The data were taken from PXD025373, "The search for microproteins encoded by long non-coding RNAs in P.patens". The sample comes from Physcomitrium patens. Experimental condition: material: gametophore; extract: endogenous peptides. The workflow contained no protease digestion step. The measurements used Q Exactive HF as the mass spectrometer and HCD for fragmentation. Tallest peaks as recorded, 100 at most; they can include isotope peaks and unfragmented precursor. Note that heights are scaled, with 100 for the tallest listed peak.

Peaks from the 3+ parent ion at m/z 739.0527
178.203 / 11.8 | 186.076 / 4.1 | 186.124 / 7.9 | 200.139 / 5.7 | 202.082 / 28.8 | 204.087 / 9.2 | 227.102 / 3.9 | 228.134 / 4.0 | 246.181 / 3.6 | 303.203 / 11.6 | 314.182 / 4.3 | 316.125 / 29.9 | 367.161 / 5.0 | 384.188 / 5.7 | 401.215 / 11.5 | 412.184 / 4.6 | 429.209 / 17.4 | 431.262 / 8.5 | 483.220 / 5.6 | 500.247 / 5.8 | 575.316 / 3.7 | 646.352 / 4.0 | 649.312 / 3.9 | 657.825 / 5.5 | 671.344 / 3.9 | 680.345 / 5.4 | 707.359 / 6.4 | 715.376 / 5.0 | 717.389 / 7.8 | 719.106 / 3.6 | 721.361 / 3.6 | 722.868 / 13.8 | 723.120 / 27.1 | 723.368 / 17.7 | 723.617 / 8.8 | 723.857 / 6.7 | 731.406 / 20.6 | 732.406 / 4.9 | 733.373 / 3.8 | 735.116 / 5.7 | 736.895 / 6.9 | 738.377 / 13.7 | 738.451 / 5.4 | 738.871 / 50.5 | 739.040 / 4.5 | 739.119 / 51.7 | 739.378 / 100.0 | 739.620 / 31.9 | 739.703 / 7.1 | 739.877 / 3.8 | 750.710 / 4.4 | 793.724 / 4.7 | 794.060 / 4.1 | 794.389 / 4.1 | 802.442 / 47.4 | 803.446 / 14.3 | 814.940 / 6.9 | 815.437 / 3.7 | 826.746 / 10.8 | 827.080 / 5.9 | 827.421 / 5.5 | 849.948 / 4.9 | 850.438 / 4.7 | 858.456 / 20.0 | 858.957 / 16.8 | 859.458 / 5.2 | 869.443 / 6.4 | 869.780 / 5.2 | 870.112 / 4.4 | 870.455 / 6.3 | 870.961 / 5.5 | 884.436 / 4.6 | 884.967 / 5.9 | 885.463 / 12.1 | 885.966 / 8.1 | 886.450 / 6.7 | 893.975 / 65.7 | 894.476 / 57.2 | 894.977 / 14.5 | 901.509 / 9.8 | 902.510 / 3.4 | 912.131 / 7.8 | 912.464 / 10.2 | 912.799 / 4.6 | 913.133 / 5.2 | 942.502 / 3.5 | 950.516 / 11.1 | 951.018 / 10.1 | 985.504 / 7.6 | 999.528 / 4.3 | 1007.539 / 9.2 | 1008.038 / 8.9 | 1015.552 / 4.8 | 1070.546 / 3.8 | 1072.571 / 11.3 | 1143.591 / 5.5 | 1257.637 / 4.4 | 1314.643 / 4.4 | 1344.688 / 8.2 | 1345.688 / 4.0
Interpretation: SNNIASGVKSNAGNVASNVQGKV - very high, 99%
Molecular formula: C90H155N31O34
Mass error: +0.5 ppm
Cleavages seen: 15 of 22
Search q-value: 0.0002
Organism: Physcomitrium patens
Neutral mass: 2214.136 Da
Order not fixed by the main ion series: S1-N2, G7-V8, S10-A12, S17-V19, K22-V23
Annotated peaks: 186.124 [int(GK)]; 200.139 [int(NI-CO)]; 202.082 [b2]; 228.134 [int(NI)]; 246.181 [y2]; 303.203 [y3]; 314.182 [int(QGK)]; 316.125 [b3]; 401.215 [a4]; 412.184 [b4-NH3]; 429.209 [b4]; 431.262 [y4]; 483.220 [b5-NH3]; 500.247 [b5]; 649.312 [b14-NH3²⁺]; 657.825 [b14²⁺]; 707.359 [b15²⁺]; 731.406 [y7]; 732.406 [y7+i]; 733.373 [precursor-NH3³⁺]; 736.895 [y15²⁺]; 802.442 [y8]; 803.446 [y8+i]; 814.940 [y17²⁺]; 815.437 [y17²⁺+i]; 849.948 [y18-NH3²⁺]; 858.456 [y18²⁺]; 858.957 [y18²⁺+i]; 859.458 [y18²⁺+2i]; 884.436 [b19-NH3²⁺]; 884.967 [y19-H2O²⁺]; 885.463 [y19-NH3²⁺]; 885.966 [y19-NH3²⁺+i]; 893.975 [y19²⁺]; 894.476 [y19²⁺+i]; 894.977 [y19²⁺+2i]; 901.509 [y9]; 902.510 [y9+i]; 950.516 [y20²⁺]; 951.018 [y20²⁺+i]; 1007.539 [y21²⁺]; 1008.038 [y21²⁺+i]; 1015.552 [y10]; 1072.571 [y11]; 1314.643 [b14]; 1344.688 [y14]; 1345.688 [y14+i]